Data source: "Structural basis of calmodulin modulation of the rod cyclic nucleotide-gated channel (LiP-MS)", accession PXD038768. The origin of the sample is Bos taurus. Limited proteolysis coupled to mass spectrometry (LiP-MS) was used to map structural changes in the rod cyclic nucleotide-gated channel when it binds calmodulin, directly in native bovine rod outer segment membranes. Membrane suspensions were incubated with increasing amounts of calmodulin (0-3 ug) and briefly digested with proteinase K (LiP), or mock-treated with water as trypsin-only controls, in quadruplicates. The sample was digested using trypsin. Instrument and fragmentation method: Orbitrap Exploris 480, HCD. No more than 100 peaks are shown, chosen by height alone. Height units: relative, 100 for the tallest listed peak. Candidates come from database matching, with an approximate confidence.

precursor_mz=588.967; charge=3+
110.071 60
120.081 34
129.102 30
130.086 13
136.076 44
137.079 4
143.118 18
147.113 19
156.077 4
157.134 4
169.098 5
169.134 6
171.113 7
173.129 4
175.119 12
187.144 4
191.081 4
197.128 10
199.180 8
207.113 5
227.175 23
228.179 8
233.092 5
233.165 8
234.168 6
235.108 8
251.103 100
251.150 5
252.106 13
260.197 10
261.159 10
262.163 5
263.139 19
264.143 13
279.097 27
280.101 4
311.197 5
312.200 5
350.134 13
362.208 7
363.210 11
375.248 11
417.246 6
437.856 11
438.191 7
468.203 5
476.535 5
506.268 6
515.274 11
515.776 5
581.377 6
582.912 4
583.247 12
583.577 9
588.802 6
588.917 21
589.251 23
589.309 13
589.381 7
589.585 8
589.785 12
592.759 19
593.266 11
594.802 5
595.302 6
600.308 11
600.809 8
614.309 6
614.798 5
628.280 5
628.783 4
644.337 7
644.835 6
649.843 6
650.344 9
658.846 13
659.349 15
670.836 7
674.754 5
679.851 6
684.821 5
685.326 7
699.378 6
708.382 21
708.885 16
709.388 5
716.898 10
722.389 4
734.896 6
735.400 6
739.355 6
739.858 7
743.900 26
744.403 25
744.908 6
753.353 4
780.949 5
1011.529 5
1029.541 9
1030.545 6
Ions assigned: y1 at 147.113; y2 at 260.197; y5 at 581.377; y9 at 1029.541; y9++ at 515.274; y12++ at 658.846; y13++ at 708.382; y14++ at 743.900; b2 at 279.097; b3 at 350.134; b14++ at 753.353; y1-H2O at 129.102; y1-NH3 at 130.086; y9-H2O at 1011.529; y9-H2O++ at 506.268; y12-H2O++ at 649.843; y13-H2O++ at 699.378; y14-H2O++ at 734.896; a2 at 251.103; int AV-CO at 143.118; int VP-CO at 169.134; int AV at 171.113; int VP at 197.128; int YA-CO at 207.113; int YA at 235.108; int LH at 251.150; immonium H at 110.071; immonium Y at 136.076; immonium Y 13C at 137.079; a2 13C at 252.106; b2 13C at 280.101; y9++ 13C at 515.776; y12-H2O++ 13C at 650.344; y12++ 13C at 659.349; y13++ 13C at 708.885; y13++ 13C2 at 709.388; y14-H2O++ 13C at 735.400; y14++ 13C at 744.403; y14++ 13C2 at 744.908; y9 13C at 1030.545
Candidate: DYAVSTVPVVDALHLK + a calcium ion in place of two protons (+37.947 Da) (site open) [90%]
Precursor neutral mass: 1763.879 Da